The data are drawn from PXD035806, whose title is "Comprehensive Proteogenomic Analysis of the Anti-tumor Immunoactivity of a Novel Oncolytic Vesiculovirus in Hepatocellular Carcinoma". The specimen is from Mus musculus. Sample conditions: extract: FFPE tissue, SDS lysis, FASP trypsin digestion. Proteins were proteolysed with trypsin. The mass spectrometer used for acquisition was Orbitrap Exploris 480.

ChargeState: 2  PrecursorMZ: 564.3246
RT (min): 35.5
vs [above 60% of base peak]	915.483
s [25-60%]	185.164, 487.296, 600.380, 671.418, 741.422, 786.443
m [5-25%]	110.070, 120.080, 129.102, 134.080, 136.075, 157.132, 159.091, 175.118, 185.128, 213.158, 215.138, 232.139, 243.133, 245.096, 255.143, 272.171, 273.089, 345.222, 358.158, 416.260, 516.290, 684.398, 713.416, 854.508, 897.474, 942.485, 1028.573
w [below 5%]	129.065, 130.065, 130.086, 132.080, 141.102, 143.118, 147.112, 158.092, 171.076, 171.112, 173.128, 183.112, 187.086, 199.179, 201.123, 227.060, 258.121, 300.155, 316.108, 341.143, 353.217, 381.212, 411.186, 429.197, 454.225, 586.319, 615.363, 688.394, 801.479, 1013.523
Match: VLEDALAAIGR 99%
Modified residues: none | Molecular formula: C49H86N14O16 | Monoisotopic mass: 1126.6346 Da | Error: +0.0 ppm | Explained intensity: 63% | Bonds covered: 10 of 10 | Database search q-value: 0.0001 | Measured neutral mass: 1126.635 Da | Order taken from the database: none
Fragment matches:
y1 175.118
y2 232.139
y3 345.222
y4 416.260
y5 487.296
y6 600.380
y7 671.418
y8 786.443
y9 915.483
y10 1028.573
b2 213.158
y1-NH3 158.092
y9-H2O 897.474
a2 185.164
internal-IG-CO 143.118
internal-AL-CO 157.132
internal-IG 171.112
internal-AL 185.128
internal-LE-CO 215.138
internal-LE 243.133
internal-DAL 300.155
internal-LED 358.158
internal-LEDA 429.197